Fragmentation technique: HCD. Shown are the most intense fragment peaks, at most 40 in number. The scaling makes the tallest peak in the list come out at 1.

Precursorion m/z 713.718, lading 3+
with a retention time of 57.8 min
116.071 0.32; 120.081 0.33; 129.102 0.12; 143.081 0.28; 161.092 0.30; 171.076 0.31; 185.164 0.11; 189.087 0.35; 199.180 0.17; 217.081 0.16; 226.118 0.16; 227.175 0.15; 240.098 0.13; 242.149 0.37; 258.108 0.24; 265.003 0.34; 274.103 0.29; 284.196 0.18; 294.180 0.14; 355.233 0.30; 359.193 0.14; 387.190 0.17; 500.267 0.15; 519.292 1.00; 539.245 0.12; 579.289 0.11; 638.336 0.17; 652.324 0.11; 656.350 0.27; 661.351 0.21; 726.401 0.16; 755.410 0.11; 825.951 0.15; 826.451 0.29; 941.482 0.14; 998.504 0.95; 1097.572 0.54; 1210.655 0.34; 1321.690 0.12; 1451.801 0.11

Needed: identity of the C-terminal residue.
K = lysine.

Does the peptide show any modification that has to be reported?
No, none.

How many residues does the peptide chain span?
Peptide length = 20 residues.

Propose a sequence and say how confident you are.
STSEGLILQLVGDAVHPQFK - 99%

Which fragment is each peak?
120.081 -> imm. F | 129.102 -> y1-18 | 161.092 -> a2 | 171.076 -> b2-18 | 189.087 -> b2 | 199.180 -> int. LI-28 | 217.081 -> int. SE | 226.118 -> int. PQ | 227.175 -> int. LI | 242.149 -> int. LQ | 258.108 -> b3-18 | 274.103 -> int. SEG | 284.196 -> int. GLI | 294.180 -> y2 | 355.233 -> int. ILQ | 519.292 -> y4 | 656.350 -> y5 | 661.351 -> y12-17^2 | 726.401 -> y13^2 | 826.451 -> y7 | 941.482 -> y8 | 998.504 -> y9 | 1097.572 -> y10 | 1210.655 -> y11 | 1321.690 -> y12-17 | 1451.801 -> y13

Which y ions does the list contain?
y2, y4, y5, y7, y8, y9, y10, y11 and y13.

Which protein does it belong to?
Isochorismatase domain-containing protein 2 (ISOC2, Q96AB3), residues 159 to 178.

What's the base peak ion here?
That peak, m/z 519.292, is y4: the last 4 residues (PQFK), charge 1+.

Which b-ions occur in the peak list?
b2.